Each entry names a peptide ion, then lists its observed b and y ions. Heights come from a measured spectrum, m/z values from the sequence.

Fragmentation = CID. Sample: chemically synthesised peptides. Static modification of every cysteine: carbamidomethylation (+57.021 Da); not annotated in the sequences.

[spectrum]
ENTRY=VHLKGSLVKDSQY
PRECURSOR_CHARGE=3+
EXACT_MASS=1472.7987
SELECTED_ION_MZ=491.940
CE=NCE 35
# mz	relative abundance	Annotation
646.870	1000	b12++
619.343	366	y11++
182.081	268	y1+
237.135	239	b2+
417.763	155	b8++
640.294	127	y5+
834.520	127	b8+
368.229	113	b7++
539.324	113	b10++
582.840	99	b11++
739.362	99	y6+
687.872	85	y12++
350.219	70	b3+
481.811	56	b9++
735.451	56	b7+
478.314	42	b4+
562.801	42	y10++
622.367	42	b6+
397.172	28	y3+
535.335	28	b5+
311.687	14	b6++
370.185	14	y6++
996.500	14	y9+

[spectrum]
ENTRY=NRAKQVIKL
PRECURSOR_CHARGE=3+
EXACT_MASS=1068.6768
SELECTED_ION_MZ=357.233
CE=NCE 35
# mz	relative abundance	Annotation
470.283	1000	b4+
472.349	190	y4+
342.188	160	b3+
260.197	120	y2+
299.675	110	b5++
373.281	90	y3+
300.708	80	y5++
405.751	70	b7++
132.102	60	y1+
271.151	60	b2+
349.209	50	b6++
600.408	40	y5+
810.494	40	b7+
235.645	30	b4++
400.274	20	y7++
598.342	20	b5+
697.410	20	b6+
130.602	10	y2++
236.678	10	y4++

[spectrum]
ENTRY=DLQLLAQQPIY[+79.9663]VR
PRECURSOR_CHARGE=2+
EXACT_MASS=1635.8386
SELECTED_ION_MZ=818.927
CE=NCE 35
# mz	relative abundance	Annotation
727.354	1000	y5+
1054.508	670	y8+
910.499	490	b8+
654.382	450	b6+
583.345	410	b5+
782.441	270	b7+
470.261	200	b4+
517.217	170	y3+
1167.592	160	y9+
1120.636	100	b10+
1363.666	100	b11+
357.177	90	b3+
855.412	80	y6+
1280.676	80	y10+
584.300	70	y9++
704.871	70	y11++
274.187	60	y2+
1462.734	60	b12+
640.842	30	y10++
983.471	30	y7+
761.413	20	y12++

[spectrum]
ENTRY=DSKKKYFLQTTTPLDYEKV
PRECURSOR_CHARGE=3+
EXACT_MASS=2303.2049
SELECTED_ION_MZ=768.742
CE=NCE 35
# mz	relative abundance	Annotation
1030.023	1000	b17++
721.388	700	b12++
863.451	540	y7+
883.970	410	b15++
965.501	320	b16++
620.340	240	b10++
964.499	230	y8+
1166.594	230	y10+
670.864	220	b11++
1065.546	190	y9+
538.287	170	y4+
569.816	160	b9++
826.456	150	b14++
987.533	140	y16++
653.314	100	y5+
750.414	90	b6+
505.787	80	b8++
1010.567	80	b8+
704.372	70	y12++
923.485	60	y15++
432.229	50	y7++
647.830	50	y11++
1094.070	50	b18++
1095.096	50	y18++
459.256	40	b4+
1294.652	40	y11+
246.181	30	y2+
587.351	30	b5+
897.483	30	b7+
1051.580	30	y17++
375.224	20	y3+
449.245	20	b7++
482.753	20	y8++
1138.625	20	b9+
1441.769	10	b12+

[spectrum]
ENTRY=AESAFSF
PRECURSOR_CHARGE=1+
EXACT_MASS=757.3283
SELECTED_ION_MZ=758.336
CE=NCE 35
# mz	relative abundance	Annotation
506.225	1000	b5+
593.257	770	b6+
558.256	300	y5+
400.187	220	y3+
359.156	170	b4+
288.119	130	b3+
471.224	130	y4+
253.118	20	y2+
687.298	10	y6+